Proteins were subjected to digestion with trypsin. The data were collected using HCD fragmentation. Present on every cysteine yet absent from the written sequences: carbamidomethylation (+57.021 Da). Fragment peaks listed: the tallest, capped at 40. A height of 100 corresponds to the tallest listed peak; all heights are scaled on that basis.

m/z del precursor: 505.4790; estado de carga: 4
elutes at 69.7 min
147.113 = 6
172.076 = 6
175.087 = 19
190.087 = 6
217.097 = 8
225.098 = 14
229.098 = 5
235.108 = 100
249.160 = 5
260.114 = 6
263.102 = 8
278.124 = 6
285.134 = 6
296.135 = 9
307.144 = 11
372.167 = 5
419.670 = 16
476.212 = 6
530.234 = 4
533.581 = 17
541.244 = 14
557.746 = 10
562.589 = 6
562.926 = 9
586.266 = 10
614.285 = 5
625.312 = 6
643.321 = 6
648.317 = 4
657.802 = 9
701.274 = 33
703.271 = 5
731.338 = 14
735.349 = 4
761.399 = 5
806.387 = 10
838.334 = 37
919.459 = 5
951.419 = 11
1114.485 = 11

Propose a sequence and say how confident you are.
DFASHFSIYIHCSFCK - secure

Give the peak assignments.
| m/z | ion |
|---|---|
| 235.108 | a2 |
| 838.334 | y6 |
| 701.274 | y5 |
| 533.581 | y12 3+ |
| 419.670 | y6 2+ |
| 731.338 | y11 2+ |
| 225.098 | int SH |
| 541.244 | y4 |
| 307.144 | y2 |
| 951.419 | y7 |
| 1114.485 | y8 |
| 557.746 | y8 2+ |
| 586.266 | y14 3+ |
| 296.135 | int ASH |
| 562.926 | y13 3+ isotope |
| 657.802 | y10 2+ |
| 263.102 | b2 |
| 278.124 | int ASH-H2O |
| 562.589 | y13 3+ |
| 285.134 | int HF |
| 476.212 | y7 2+ |
| 147.113 | y1 |
| 614.285 | y9 2+ |
| 372.167 | y8 3+ |